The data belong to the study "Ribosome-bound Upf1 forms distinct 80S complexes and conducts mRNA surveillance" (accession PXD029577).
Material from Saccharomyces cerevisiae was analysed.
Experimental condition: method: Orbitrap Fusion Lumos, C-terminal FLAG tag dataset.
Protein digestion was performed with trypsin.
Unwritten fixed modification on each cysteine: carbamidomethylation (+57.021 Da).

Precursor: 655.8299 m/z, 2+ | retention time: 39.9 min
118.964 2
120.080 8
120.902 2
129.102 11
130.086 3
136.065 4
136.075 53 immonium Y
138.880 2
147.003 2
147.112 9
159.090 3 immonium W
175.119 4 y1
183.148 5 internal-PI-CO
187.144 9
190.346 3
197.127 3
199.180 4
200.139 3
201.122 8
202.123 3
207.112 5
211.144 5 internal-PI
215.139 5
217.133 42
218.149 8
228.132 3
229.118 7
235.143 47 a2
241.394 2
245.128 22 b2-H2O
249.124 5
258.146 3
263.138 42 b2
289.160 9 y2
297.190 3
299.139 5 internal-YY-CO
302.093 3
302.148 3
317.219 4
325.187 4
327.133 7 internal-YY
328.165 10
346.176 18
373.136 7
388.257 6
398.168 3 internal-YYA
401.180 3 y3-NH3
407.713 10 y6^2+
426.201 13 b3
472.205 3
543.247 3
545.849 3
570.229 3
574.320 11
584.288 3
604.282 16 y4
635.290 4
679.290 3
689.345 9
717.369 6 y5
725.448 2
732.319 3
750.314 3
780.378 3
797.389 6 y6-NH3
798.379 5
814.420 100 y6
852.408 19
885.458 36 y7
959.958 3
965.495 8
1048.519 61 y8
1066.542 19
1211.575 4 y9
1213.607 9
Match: VYYAPIWENR 99%
Calculated mass: 1309.6455 Da | Share of listed intensity explained: 58% | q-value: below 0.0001 | Protein: Probable tubulin--tyrosine ligase PBY1 (PBY1, P38254) | Position in protein: 226-235 | Precursor neutral mass: 1309.645 Da